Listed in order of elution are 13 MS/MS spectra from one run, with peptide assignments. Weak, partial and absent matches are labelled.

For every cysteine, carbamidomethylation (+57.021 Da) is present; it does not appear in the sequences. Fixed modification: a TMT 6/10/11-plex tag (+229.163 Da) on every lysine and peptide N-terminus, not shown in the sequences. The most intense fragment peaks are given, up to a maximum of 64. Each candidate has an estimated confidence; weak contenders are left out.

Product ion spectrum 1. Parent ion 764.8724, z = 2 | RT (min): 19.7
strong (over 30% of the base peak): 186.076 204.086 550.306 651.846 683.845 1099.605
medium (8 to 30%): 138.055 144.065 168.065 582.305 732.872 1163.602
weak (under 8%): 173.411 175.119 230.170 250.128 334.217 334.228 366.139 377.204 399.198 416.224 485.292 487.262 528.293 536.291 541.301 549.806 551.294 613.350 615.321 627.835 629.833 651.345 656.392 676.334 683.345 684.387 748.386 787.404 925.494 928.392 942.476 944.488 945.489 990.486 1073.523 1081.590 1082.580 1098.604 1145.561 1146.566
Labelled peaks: y(1) +R at 175.119; y(4) +PGS at 416.224; y(5) +A at 487.262; y(6) +Q at 615.321; y(8) +AT at 787.404; b(1) +M[+15.9949] at 377.204; b(5) at 748.386; y(4)-NH3 at 399.198; b(3)-CH4SO at 485.292; b(4)-CH4SO at 613.350; b(5)-CH4SO at 684.387; b(8)-CH4SO at 925.494; ox HexNAc fragment at 138.055; ox HexNAc fragment at 144.065; ox HexNAc-2H2O at 168.065; ox HexNAc-H2O at 186.076; ox HexNAc at 204.086; ox HexHexNAc at 366.139; Y0++ at 582.305; Y1++ at 683.845; Y0 at 1163.602; p-CH4SO++ at 732.872; whole tag at 230.170
Matches:
1. M[+15.9949]ATQAPGSR, carrying O-linked sugar of composition HexNAc1Hex1 (+365.132 Da) at an undetermined site, probability 90%
Measured neutral mass: 1527.730 Da

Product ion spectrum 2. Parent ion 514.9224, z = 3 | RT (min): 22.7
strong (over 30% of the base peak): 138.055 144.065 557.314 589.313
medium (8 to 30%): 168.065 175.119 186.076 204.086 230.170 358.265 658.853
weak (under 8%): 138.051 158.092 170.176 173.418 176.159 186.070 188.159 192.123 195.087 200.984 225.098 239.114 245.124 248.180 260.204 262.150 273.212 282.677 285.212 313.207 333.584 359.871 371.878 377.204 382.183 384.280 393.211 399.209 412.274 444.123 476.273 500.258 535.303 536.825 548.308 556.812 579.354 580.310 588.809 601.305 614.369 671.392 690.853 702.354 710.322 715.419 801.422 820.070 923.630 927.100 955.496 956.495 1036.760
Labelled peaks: y(1) +R at 175.119; y(2) +S at 262.150; y(3) +H at 399.209; y(4) +T at 500.258; y(5) +T at 601.305; y(6) +T at 702.354; y(7) +V at 801.422; b(1) +M[+15.9949] at 377.204; b(2) +V at 476.273; y(1)-NH3 at 158.092; y(2)-NH3 at 245.124; y(3)-NH3 at 382.183; b(2)-CH4SO at 412.274; b(4)-CH4SO at 614.369; b(5)-CH4SO at 715.419; ox HexNAc fragment at 138.055; ox HexNAc fragment at 144.065; ox HexNAc-2H2O at 168.065; ox HexNAc-H2O at 186.076; ox HexNAc at 204.086; Y0+++ at 393.211; Y0++ at 589.313; Y1++ at 690.853; internal HS at 225.098; internal TH at 239.114; whole tag at 230.170
Matches:
1. M[+15.9949]VTTTHSR and O-linked sugar of composition HexNAc1Hex1 (+365.132 Da), position not fixed by the fragments, probability 90%
Measured neutral mass: 1541.745 Da

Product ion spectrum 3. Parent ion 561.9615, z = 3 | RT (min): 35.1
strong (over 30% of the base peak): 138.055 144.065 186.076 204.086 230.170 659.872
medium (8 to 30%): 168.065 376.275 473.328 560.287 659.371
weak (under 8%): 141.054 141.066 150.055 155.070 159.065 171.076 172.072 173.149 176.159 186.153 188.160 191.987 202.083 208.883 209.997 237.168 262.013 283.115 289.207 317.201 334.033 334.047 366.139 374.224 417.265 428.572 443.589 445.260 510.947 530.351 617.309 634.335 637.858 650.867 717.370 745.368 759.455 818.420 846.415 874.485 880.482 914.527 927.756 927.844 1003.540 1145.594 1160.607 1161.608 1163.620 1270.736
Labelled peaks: y(1) +K at 376.275; y(2) +P at 473.328; y(2)++ at 237.168; y(5) +GQT at 759.455; y(6) +D at 874.485; b(1) +S at 317.201; b(2) +G at 374.224; b(3) +A at 445.260; b(4) +D at 560.287; b(5) +G at 617.309; b(6) +Q at 745.368; b(7) +T at 846.415; a(1) at 289.207; a(3) at 417.265; a(6) at 717.370; a(7) at 818.420; ox HexNAc fragment at 138.055; ox HexNAc fragment at 144.065; ox HexNAc-2H2O at 168.065; ox HexNAc-H2O at 186.076; ox HexNAc at 204.086; ox HexHexNAc at 366.139; Y0++ at 659.872; whole tag at 230.170
Matches:
1. SGADGQTPK with O-linked sugar of composition HexNAc1Hex1 (+365.132 Da) (unlocalised), probability 90%
Measured neutral mass: 1682.863 Da

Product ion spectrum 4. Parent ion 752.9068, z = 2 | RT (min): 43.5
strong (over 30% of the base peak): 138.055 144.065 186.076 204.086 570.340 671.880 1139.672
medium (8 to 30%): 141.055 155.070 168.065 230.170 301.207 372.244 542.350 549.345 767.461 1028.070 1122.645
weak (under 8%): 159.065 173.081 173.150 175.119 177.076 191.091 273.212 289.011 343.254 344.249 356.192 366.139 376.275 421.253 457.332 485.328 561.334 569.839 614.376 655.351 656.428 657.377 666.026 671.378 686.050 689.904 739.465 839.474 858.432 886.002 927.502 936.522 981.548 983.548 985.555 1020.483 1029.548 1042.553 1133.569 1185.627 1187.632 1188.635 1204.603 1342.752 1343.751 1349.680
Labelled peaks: y(1) +R at 175.119; y(6) at 655.351; y(8) +AL at 839.474; b(1) +A at 301.207; b(2) +A at 372.244; b(3) +L at 485.328; b(4) +G at 542.350; b(6) +PQ at 767.461; y(3)-NH3 at 356.192; a(1) at 273.212; a(2) at 344.249; a(3) at 457.332; a(6) at 739.465; ox HexNAc fragment at 138.055; ox HexNAc fragment at 144.065; ox HexNAc-2H2O at 168.065; ox HexNAc-H2O at 186.076; ox HexNAc at 204.086; ox HexHexNAc at 366.139; Y0++ at 570.340; Y1++ at 671.880; Y0 at 1139.672; Y1 at 1342.752; whole tag at 230.170; Y1 M+1 at 1343.751
Matches:
1. AALGPQPT[+365.1322]R, probability 90%
Modified residues: O-linked sugar of composition HexNAc1Hex1 on T8
Chemical formula: C61[13C]4H110N15[15N]O24
Monoisotopic mass: 1503.7983 Da
Measured neutral mass: 1503.799 Da
Residues the ladder does not order: P5-Q6, P7-T8

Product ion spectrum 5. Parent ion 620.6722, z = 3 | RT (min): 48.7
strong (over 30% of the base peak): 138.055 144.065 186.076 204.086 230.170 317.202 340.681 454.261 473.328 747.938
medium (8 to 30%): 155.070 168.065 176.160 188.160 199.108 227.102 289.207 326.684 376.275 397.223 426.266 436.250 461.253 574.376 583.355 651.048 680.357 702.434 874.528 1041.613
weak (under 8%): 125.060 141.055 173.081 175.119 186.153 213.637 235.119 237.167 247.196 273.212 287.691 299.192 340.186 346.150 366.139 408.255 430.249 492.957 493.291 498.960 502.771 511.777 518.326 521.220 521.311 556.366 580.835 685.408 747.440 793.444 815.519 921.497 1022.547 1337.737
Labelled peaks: y(1) +K at 376.275; y(2) +P at 473.328; y(2)++ at 237.167; y(3) +T at 574.376; y(3)++ at 287.691; y(4) +Q at 702.434; y(5) +L at 815.519; y(7) +PE at 1041.613; y(7)++ at 521.311; b(1) +S at 317.202; b(2) +H at 454.261; b(4) +PE at 680.357; b(4)++ at 340.681; b(5) +L at 793.444; b(5)++ at 397.223; b(6) +Q at 921.497; b(6)++ at 461.253; b(7) +T at 1022.547; b(7)++ at 511.777; y(3)-H2O at 556.366; y(4)-NH3 at 685.408; y(8)-H2O++ at 580.835; b(2)-H2O at 436.250; b(7)-H2O++ at 502.771; a(1) at 289.207; a(2) at 426.266; ox HexNAc fragment at 138.055; ox HexNAc fragment at 144.065; ox HexNAc-2H2O at 168.065; ox HexNAc-H2O at 186.076; ox HexNAc at 204.086; ox HexHexNAc at 366.139; Y0+++ at 498.960; Y0++ at 747.938; internal TP at 199.108; internal PE at 227.102; internal HP at 235.119; internal PEL at 340.186; whole tag at 230.170
Matches:
1. SHPELQTPK with O-linked sugar of composition HexNAc1Hex1 (+365.132 Da); the site is not settled, probability 90%
Measured neutral mass: 1858.995 Da

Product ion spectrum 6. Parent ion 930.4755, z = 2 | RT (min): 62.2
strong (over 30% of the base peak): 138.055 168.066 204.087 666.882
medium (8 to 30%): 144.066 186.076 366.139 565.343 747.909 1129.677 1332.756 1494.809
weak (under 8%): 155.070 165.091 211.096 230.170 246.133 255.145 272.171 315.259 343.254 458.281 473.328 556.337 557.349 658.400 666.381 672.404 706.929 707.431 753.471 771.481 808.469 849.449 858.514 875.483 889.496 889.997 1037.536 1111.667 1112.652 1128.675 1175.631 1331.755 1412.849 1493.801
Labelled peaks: y(2) +PR at 272.171; y(6) at 672.404; b(1) +I at 343.254; b(2) +D at 458.281; b(3) +V at 557.349; b(4) +T at 658.400; b(5) +L at 771.481; b(6) +S at 858.514; y(2)-NH3 at 255.145; b(5)-H2O at 753.471; a(1) at 315.259; ox HexNAc fragment at 138.055; ox HexNAc fragment at 144.066; ox HexNAc-2H2O at 168.066; ox HexNAc-H2O at 186.076; ox HexNAc at 204.087; ox HexHexNAc at 366.139; Y0++ at 565.343; Y1++ at 666.882; Y0 at 1129.677; Y1 at 1332.756; whole tag at 230.170
Matches:
1. IDVTLSPR with O-linked sugar of composition HexNAc2Hex2 (+730.264 Da) (unlocalised), probability 90%
Measured neutral mass: 1858.936 Da

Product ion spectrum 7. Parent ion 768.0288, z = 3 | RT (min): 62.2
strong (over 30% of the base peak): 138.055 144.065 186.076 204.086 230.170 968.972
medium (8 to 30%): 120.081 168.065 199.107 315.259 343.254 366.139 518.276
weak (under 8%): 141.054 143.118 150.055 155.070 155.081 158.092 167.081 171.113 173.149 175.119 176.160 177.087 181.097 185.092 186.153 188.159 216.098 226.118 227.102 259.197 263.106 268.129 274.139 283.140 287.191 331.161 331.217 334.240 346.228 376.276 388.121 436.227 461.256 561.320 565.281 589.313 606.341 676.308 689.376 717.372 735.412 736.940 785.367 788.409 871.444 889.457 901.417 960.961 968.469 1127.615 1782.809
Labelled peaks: y(1) +R at 175.119; y(6) at 676.308; y(8) +PQ at 901.417; b(1) +G at 287.191; b(3) +SS at 461.256; b(4) +G at 518.276; b(5) +A at 589.313; b(6) +Q at 717.372; b(7) +A at 788.409; b(8) +T at 889.457; y(1)-NH3 at 158.092; b(8)-H2O at 871.444; a(1) at 259.197; a(2) at 346.228; a(5) at 561.320; a(6) at 689.376; ox HexNAc fragment at 138.055; ox HexNAc fragment at 144.065; ox HexNAc-2H2O at 168.065; ox HexNAc-H2O at 186.076; ox HexNAc at 204.086; ox HexHexNAc at 366.139; Y0++ at 968.972; internal GP at 155.081; internal PS-H2O at 167.081; internal PS at 185.092; internal SGA at 216.098; internal PQ at 226.118; internal PQG at 283.140; immonium F at 120.081; whole tag at 230.170
Matches:
1. GSSGAQATFPQGPSMER plus O-linked sugar of composition HexNAc1Hex1 (+365.132 Da), site not determined, probability 90%
Measured neutral mass: 2301.065 Da

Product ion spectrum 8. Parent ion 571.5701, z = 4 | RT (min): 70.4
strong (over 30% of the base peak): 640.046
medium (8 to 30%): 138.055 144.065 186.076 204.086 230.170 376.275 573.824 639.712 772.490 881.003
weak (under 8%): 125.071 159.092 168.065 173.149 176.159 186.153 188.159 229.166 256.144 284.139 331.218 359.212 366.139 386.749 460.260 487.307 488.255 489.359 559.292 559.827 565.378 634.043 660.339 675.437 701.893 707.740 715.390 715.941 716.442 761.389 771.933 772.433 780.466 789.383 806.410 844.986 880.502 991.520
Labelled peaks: y(1) +K at 376.275; y(2) +L at 489.359; y(3) +W at 675.437; y(4) +P at 772.490; y(4)++ at 386.749; y(5)++ +K at 565.378; y(8)++ +ATE at 715.941; y(9)++ +E at 780.466; b(1) +E at 359.212; b(2) +E at 488.255; b(3) +A at 559.292; b(4) +T at 660.339; b(5) +E at 789.383; b(6)++ +K at 573.824; b(8)++ +PW at 715.390; b(9)++ +L at 771.933; a(1) at 331.218; a(2) at 460.260; a(5) at 761.389; ox HexNAc fragment at 138.055; ox HexNAc fragment at 144.065; ox HexNAc-2H2O at 168.065; ox HexNAc-H2O at 186.076; ox HexNAc at 204.086; ox HexHexNAc at 366.139; Y0+++ at 640.046; Y1+++ at 707.740; internal PW-CO at 256.144; internal PW at 284.139; internal EK at 487.307; immonium W at 159.092; whole tag at 230.170; y(8)++ M+1 at 716.442; b(9)++ M+1 at 772.433
Matches:
1. EEAT[+365.1322]EKPWLK, probability 90%
Modified residues: O-linked sugar of composition HexNAc1Hex1 on T4
Chemical formula: C94[13C]12H170N17[15N]3O34
Monoisotopic mass: 2282.2502 Da
Measured neutral mass: 2282.251 Da
Residues the ladder does not order: none

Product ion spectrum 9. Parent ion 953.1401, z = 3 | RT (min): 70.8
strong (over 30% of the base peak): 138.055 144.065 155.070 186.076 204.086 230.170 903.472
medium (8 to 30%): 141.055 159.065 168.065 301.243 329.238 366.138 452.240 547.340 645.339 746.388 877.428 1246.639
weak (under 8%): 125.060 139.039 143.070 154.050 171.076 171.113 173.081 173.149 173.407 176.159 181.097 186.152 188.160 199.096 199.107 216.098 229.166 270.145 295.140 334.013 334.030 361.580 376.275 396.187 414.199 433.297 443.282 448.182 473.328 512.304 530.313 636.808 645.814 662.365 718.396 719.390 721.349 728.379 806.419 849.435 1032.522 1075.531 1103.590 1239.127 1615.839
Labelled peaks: y(1) +K at 376.275; y(2) +G at 433.297; y(3) +N at 547.340; y(4) +D at 662.365; y(5) +G at 719.390; y(6) +S at 806.419; y(7) +P at 903.472; y(7)++ at 452.240; y(9) +SL at 1103.590; y(14) at 1615.839; b(1) +V at 329.238; b(2) +N at 443.282; b(3) +S at 530.313; b(4) +D at 645.339; b(5) +T at 746.388; b(6) +M at 877.428; b(8) +PT at 1075.531; b(3)-H2O at 512.304; b(5)-H2O at 728.379; a(1) at 301.243; a(5) at 718.396; a(6) at 849.435; ox HexNAc fragment at 138.055; ox HexNAc fragment at 144.065; ox HexNAc-2H2O at 168.065; ox HexNAc-H2O at 186.076; ox HexNAc at 204.086; ox HexHexNAc at 366.138; Y0++ at 1246.639; internal PT-CO at 171.113; internal PT-H2O at 181.097; internal PT at 199.107; internal TN at 216.098; internal PTNT at 414.199; whole tag at 230.170
Matches:
1. VNSDTMPTNTVSLPSGDNGK with O-linked sugar of composition HexNAc1Hex1 (+365.132 Da) (unlocalised), probability 90%
Measured neutral mass: 2856.398 Da

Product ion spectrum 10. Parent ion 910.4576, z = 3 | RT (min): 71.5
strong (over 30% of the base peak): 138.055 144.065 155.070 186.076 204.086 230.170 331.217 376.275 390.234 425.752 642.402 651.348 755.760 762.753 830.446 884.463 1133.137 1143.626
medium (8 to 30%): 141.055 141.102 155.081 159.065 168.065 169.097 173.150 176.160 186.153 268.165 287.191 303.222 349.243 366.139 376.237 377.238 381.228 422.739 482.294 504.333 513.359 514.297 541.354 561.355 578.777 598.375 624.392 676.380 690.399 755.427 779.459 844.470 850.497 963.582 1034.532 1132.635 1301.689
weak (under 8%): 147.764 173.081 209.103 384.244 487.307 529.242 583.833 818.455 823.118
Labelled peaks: none
Matches: not identified
Measured neutral mass: 2728.351 Da

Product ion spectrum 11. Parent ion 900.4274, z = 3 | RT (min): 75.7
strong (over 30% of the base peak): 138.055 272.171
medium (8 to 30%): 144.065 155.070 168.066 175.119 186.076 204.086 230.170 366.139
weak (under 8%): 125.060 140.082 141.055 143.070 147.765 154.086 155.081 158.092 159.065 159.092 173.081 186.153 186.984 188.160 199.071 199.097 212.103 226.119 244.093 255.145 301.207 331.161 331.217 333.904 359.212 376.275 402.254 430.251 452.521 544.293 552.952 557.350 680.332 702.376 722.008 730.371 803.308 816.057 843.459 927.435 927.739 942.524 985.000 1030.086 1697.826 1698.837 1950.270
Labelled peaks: y(1) +R at 175.119; y(2) +P at 272.171; b(1) +E at 359.212; b(2) +A at 430.251; b(3) +N at 544.293; b(4) +W at 730.371; b(5) +L at 843.459; b(6) +V at 942.524; b(15) at 1697.826; y(1)-NH3 at 158.092; y(2)-NH3 at 255.145; a(1) at 331.217; a(2) at 402.254; a(4) at 702.376; ox HexNAc fragment at 138.055; ox HexNAc fragment at 144.065; ox HexNAc-2H2O at 168.066; ox HexNAc-H2O at 186.076; ox HexNAc at 204.086; ox HexHexNAc at 366.139; Y0++ at 985.000; internal GP at 155.081; internal GPG at 212.103; internal AGP at 226.119; immonium W at 159.092; whole tag at 230.170
Matches:
1. EANWLVAGPGAET[+730.2644]GDPR, probability 90%
Modified residues: O-linked sugar of composition HexNAc2Hex2 on T13
Chemical formula: C111[13C]4H180N25[15N]O48
Monoisotopic mass: 2698.2548 Da
Measured neutral mass: 2698.260 Da
Residues the ladder does not order: A7-D15

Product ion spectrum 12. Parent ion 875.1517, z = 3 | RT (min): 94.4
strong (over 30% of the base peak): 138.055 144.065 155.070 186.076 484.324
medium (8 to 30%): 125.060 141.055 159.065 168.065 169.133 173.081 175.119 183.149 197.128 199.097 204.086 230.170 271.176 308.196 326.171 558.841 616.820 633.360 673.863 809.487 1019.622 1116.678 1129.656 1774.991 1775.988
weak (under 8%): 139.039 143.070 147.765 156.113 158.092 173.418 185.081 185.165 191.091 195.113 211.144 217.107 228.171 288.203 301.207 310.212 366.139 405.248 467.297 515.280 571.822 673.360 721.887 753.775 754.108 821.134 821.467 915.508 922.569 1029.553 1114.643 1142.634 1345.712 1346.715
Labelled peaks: y(1) +R at 175.119; y(2) +L at 288.203; y(4) +PV at 484.324; y(7) +PLD at 809.487; y(7)++ at 405.248; y(8) +L at 922.569; y(9) +P at 1019.622; y(10) +P at 1116.678; y(10)++ at 558.841; b(1) +A at 301.207; b(6) at 915.508; b(7) +N at 1029.553; b(7)++ at 515.280; b(8) +L at 1142.634; b(8)++ at 571.822; b(14) at 1774.991; y(1)-NH3 at 158.092; y(2)-NH3 at 271.176; y(4)-NH3 at 467.297; a(8) at 1114.643; ox HexNAc fragment at 138.055; ox HexNAc fragment at 144.065; ox HexNAc-2H2O at 168.065; ox HexNAc-H2O at 186.076; ox HexNAc at 204.086; ox HexHexNAc at 366.139; Y1+++ at 821.134; Y0++ at 1129.656; internal PV-CO at 169.133; internal LP-CO at 183.149; internal PP at 195.113; internal PV at 197.128; internal LP at 211.144; internal LPP at 308.196; internal PVL at 310.212; internal PLD at 326.171; internal PPLPLD at 633.360; whole tag at 230.170; b(14) M+1 at 1775.988
Matches:
1. ARET[+365.1322]VENLPPLPLDPVLR, probability 90%
Modified residues: O-linked sugar of composition HexNAc1Hex1 on T4
Chemical formula: C113[13C]4H196N27[15N]O39
Monoisotopic mass: 2622.4319 Da
Measured neutral mass: 2622.433 Da
Residues the ladder does not order: R2-E6, P12-D14, P15-V16

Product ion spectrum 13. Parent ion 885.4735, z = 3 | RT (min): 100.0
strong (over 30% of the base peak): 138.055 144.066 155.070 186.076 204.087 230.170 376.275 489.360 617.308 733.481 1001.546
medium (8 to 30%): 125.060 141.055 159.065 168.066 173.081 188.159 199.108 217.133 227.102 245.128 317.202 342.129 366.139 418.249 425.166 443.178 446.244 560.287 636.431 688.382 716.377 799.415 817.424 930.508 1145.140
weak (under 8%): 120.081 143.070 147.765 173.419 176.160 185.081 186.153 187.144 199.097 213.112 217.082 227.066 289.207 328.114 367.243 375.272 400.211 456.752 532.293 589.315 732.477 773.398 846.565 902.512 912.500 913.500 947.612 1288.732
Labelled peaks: y(1) +K at 376.275; y(2) +L at 489.360; y(3) +F at 636.431; y(4) +P at 733.481; y(4)++ at 367.243; y(5) +L at 846.565; y(6) +T at 947.612; y(9) +PED at 1288.732; b(1) +S at 317.202; b(2) +E at 446.244; b(3) +N at 560.287; b(4) +G at 617.308; b(5) +V at 716.377; b(6) +T at 817.424; b(7) +L at 930.508; b(8) +A at 1001.546; b(6)-H2O at 799.415; b(7)-H2O at 912.500; a(1) at 289.207; a(2) at 418.249; a(3) at 532.293; a(4) at 589.315; a(5) at 688.382; a(7) at 902.512; ox HexNAc fragment at 138.055; ox HexNAc fragment at 144.066; ox HexNAc-2H2O at 168.066; ox HexNAc-H2O at 186.076; ox HexNAc at 204.087; ox HexHexNAc at 366.139; Y0++ at 1145.140; internal PE-CO at 199.108; internal DT at 217.082; internal PF-CO at 217.133; internal PE at 227.102; internal PF at 245.128; internal PED at 342.129; internal PEDT at 443.178; immonium F at 120.081; whole tag at 230.170; b(7)-H2O M+1 at 913.500
Matches:
1. SENGVTLAPEDTLPFLK plus O-linked sugar of composition HexNAc1Hex1 (+365.132 Da), site not determined, probability 90%
Measured neutral mass: 2653.399 Da

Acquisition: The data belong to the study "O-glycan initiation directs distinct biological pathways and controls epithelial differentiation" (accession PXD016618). The analysed material came from Homo sapiens. The study asks which biological pathways depend on each of the three main O-glycan initiating enzymes (GalNAc-T1, T2, T3) in keratinocytes. Isogenic HaCaT knockout lines were compared with wild type using transcriptomics, phosphoproteomics and differential O-glycoproteomics. These runs are high pH fractions of one TMT10plex-labelled mix of wild type and knockout clones, enriched for O-glycopeptides by Jacalin lectin. Reduction, alkylation, tryptic digestion, neuraminidase desialylation, TMT10plex labelling of wild type and GALNT1/2/3 knockout clones, Jacalin lectin weak affinity enrichment, high pH fractionation; nanoLC on Orbitrap Fusion with HCD/ETD fragmentation. Proteins were subjected to digestion with trypsin.